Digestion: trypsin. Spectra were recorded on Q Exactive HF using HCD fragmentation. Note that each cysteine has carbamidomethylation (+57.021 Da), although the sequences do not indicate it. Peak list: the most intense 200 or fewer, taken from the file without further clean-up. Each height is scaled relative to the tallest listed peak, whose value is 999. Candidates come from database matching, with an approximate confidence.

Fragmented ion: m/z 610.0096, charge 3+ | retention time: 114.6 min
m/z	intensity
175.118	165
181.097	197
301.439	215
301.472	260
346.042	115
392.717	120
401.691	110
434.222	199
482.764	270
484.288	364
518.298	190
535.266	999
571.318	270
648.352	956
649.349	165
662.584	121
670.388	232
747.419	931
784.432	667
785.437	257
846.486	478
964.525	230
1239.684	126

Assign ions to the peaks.
175.118 (y1 +R) | 434.222 (y4 +AMG) | 535.266 (y5 +T) | 648.352 (y6 +L) | 747.419 (y7 +V) | 846.486 (y8 +V) | 484.288 (b4) | 571.318 (b5 +S) | 670.388 (b6 +V) | 784.432 (b7 +N) | 392.717 (b7 2+) | 1239.684 (y12-H2O) | 964.525 (b9-H2O) | 482.764 (b9-H2O 2+) | 649.349 (y6 13C) | 785.437 (b7 13C)

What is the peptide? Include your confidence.
IRVN(+0.98)SVNPTVVLTAMGR (very likely, 95%)

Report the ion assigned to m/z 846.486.
m/z: 846.486 | Ion: y8 | Description: the last 8 residues (VVLTAMGR), charge 1+

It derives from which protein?
Carbonyl reductase [NADPH] 2 (CBR2, Q29529), residues 172 to 188; number of other genes with the same peptide: 3.

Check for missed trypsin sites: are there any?
Count: 1. Location: after R2.